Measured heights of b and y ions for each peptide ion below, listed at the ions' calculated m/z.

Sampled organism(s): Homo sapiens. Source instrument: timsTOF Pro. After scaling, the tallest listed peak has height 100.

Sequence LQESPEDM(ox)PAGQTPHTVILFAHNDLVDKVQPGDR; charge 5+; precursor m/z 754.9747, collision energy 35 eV
242.150; 74 (b2) | 371.193; 65 (b3) | 444.220; 100 (y4) | 458.225; 69 (b4) | 507.272; 56 (y9 2+) | 555.277; 30 (b5) | 572.279; 79 (y5) | 671.347; 43 (y6) | 684.320; 72 (b6) | 746.879; 65 (y13 2+)
782.397; 53 (y14 2+) | 799.347; 25 (b7) | 799.442; 30 (y7) | 855.932; 64 (y15 2+) | 912.474; 57 (y16 2+) | 914.469; 88 (y8) | 917.917; 70 (b17 2+) | 946.382; 37 (b8) | 1013.537; 12 (y9) | 1018.550; 60 (y18 2+)
1186.130; 90 (y21 2+) | 1241.648; 11 (y11)

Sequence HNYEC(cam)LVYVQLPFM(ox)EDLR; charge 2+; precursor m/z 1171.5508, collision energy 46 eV
252.109; 95 (b2) | 288.203; 100 (y2) | 403.230; 79 (y3) | 415.172; 89 (b3) | 532.273; 30 (y4) | 544.215; 70 (b4) | 704.246; 67 (b5) | 817.330; 99 (b6) | 916.398; 53 (b7) | 923.429; 59 (y7)
1036.513; 14 (y8) | 1079.462; 49 (b8) | 1164.572; 64 (y9) | 1178.530; 65 (b9) | 1263.640; 28 (y10) | 1306.589; 12 (b10) | 1426.703; 36 (y11) | 1525.772; 38 (y12) | 1663.794; 42 (b13)

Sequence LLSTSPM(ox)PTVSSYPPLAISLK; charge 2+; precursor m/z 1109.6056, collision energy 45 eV
227.175; 57 (b2) | 260.197; 49 (y2) | 314.207; 39 (b3) | 347.229; 85 (y3) | 460.313; 66 (y4) | 502.287; 62 (b5) | 531.350; 60 (y5) | 599.340; 24 (b6) | 644.434; 64 (y6) | 741.487; 31 (y7)
746.375; 53 (b7) | 838.540; 100 (y8) | 944.476; 26 (b9) | 1001.603; 69 (y9) | 1043.544; 10 (b10) | 1088.635; 35 (y10) | 1130.576; 10 (b11) | 1175.667; 44 (y11) | 1380.672; 57 (b13)

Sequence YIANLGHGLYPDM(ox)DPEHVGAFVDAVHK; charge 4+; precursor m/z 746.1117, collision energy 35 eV
277.155; 100 (b2) | 284.172; 58 (y2) | 348.192; 31 (b3) | 383.240; 38 (y3) | 385.203; 68 (b7 2+) | 454.277; 73 (y4) | 569.304; 33 (y5) | 575.319; 72 (b5) | 590.317; 42 (y11 2+) | 632.340; 52 (b6)
657.828; 47 (b12 2+) | 668.373; 59 (y6) | 703.365; 52 (y13 2+) | 760.878; 26 (y14 2+) | 769.399; 7 (b7) | 815.441; 41 (y7) | 826.421; 49 (b8) | 834.396; 34 (y15 2+) | 886.478; 28 (y8) | 891.909; 60 (y16 2+)
939.505; 35 (b9) | 940.436; 48 (y17 2+) | 943.500; 38 (y9) | 1019.970; 23 (b18 2+) | 1021.967; 47 (y18 2+) | 1042.568; 40 (y10) | 1102.568; 27 (b10) | 1107.020; 51 (y20 2+) | 1175.550; 25 (y21 2+) | 1179.627; 18 (y11)
1204.060; 41 (y22 2+) | 1207.068; 32 (b22 2+) | 1461.683; 15 (b13)

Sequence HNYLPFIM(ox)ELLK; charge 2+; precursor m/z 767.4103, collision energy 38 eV
252.109; 100 (b2) | 260.197; 79 (y2) | 373.281; 73 (y3) | 415.172; 53 (b3) | 502.324; 62 (y4) | 528.257; 46 (b4) | 625.309; 54 (b5) | 762.443; 9 (y6) | 772.378; 9 (b6) | 885.462; 39 (b7)
1006.564; 88 (y8) | 1032.497; 21 (b8) | 1119.648; 21 (y9) | 1282.712; 36 (y10)

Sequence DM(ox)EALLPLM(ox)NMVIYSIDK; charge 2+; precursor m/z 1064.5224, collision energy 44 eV
263.070; 50 (b2) | 392.112; 100 (b3) | 463.149; 47 (b4) | 576.233; 60 (b5) | 625.319; 22 (y5) | 689.317; 46 (b6) | 837.472; 33 (y7) | 1082.555; 11 (y9) | 1439.727; 28 (y12)